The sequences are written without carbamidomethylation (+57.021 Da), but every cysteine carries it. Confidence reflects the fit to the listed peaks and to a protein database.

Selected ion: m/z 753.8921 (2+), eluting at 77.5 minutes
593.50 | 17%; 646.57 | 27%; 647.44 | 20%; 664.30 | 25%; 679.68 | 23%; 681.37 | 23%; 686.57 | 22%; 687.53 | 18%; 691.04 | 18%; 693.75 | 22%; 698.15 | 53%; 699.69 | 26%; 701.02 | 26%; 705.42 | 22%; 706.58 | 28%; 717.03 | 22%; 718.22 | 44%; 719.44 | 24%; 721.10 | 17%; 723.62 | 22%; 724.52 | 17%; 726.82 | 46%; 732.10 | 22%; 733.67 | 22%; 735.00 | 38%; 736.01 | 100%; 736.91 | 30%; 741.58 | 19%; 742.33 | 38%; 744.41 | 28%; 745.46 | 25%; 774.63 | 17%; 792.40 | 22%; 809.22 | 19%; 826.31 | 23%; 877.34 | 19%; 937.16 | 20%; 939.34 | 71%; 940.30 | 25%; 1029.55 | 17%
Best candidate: LLNNILQPCMYK [0.90]
Modifications: only the fixed ones
Molecular formula: C67H111N17O18S2
Precursor error: -2.5 ppm
Explained intensity: 23%
Cleavages seen: 3 of 11
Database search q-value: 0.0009
Order not shown by the fragments: L1-I5, P8-K12
Fragment assignments: 698.15 -> y_5; 826.31 -> y_6; 939.34 -> y_7; 681.37 -> b_6; 664.30 -> b_6-NH3; 792.40 -> b_7-NH3; 809.22 -> b_7 or y_6-NH3; 940.30 -> y_7 iso1

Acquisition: Organism(s): Pieris rapae rapae. Conditions of this sample: health: wild-caught adult male. Protease used: trypsin. Instrument: Orbitrap Fusion Lumos, CID. Fragment m/z values are accurate only to about 0.5.